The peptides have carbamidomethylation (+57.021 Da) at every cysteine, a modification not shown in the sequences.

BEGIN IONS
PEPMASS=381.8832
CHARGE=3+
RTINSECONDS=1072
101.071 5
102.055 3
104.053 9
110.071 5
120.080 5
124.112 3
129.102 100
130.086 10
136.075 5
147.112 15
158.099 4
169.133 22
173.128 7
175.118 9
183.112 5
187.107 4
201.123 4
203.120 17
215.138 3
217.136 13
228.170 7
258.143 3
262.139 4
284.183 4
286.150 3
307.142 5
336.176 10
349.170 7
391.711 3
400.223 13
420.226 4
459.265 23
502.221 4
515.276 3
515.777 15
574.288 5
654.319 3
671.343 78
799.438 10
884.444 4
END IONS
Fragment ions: 102.055 imm. E | 129.102 y1-H2O | 130.086 y1-NH3 | 147.112 y1 | 215.138 a2 | 262.139 y2 | 349.170 y3 | 515.777 y9(2+)
Peptide: LERPVSLSDK
Chance of being right: 85%
PTMs: none; Elemental formula: C49H86N14O17; Calculated monoisotopic mass: 1142.6295 Da; Precursor mass error: -1.5 ppm; Share of listed intensity explained: 34%; Bonds covered: 4 of 9; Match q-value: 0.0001; Protein: Chymotrypsinogen B-like (LOC116305519, A0A6P8IZF8); Residues: 122-131; Measured neutral mass: 1142.628 Da; Termini: one end was not made by the enzyme; Residues the ladder does not order: E2-L7

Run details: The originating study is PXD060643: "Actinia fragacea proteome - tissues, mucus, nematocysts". The sample is from Actinia fragacea. Conditions of this sample: extract: SDT buffer protein extract, trypsin digest. Digested with trypsin. Spectra were recorded on Q Exactive HF using HCD fragmentation.